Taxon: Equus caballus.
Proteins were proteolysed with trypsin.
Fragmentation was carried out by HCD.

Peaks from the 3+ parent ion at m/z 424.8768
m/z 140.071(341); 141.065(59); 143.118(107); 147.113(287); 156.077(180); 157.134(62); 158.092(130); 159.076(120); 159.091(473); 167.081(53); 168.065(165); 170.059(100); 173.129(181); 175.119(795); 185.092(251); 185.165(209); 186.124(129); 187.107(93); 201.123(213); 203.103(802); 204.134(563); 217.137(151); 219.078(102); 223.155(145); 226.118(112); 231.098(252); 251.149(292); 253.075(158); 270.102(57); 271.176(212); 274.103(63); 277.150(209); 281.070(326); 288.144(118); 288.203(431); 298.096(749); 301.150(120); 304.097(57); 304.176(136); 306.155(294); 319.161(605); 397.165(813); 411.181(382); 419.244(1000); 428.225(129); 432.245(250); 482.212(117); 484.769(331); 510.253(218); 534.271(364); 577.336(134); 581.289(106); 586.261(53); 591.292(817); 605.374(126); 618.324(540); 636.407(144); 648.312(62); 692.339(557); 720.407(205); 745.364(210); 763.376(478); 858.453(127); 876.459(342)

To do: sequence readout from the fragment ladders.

Precursor: m/z 424.8768; charge: 3+; neutral mass: 1271.609 Da.

y series, read from the C-terminus, starting from water plus a proton (19.018):
y1 175.119: +156.101 = R
y2 288.203: +113.084 = L/I
y3 419.244: +131.041 = M
y4 534.271: +115.027 = D
y5 591.292: +57.021 = G
y6 692.339: +101.047 = T
y7 763.376: +71.037 = A
y8 876.459: +113.083 = L/I
Subtract the last y ion from the whole peptide (MH+): 396.16 = an unread stretch

With a proton (1.007) as the starting point, the b ladder from the N-terminus reads:
b(n) 397.165: +396.158 = an unread stretch
b(n) 510.253: +113.088 = L/I
b(n) 581.289: +71.036 = A

So far the sequence reads <gap 396.158>LATGDMLR, with masses in place of the unread parts. Mass does not tell L from I, so L stands for either.

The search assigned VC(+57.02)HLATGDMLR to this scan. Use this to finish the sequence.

396.158 = VC(+57.02)H (calculated 396.158)
Calculated mass 1271.611 Da; observed 1271.609 Da.

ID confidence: 0.99
Peak annotations: 419.244 (y3), 591.292 (y5), 397.165 (b3), 175.119 (y1), 692.339 (y6), 763.376 (y7), 288.203 (y2), 411.181 (int. C(+57.02)HL), 534.271 (y4), 876.459 (y8), 510.253 (b4), 271.176 (y2-17), 745.364 (y7-18), 158.092 (y1-17), 858.453 (y8-18), 581.289 (b5), 274.103 (int. TGD), 304.097 (int. GDM)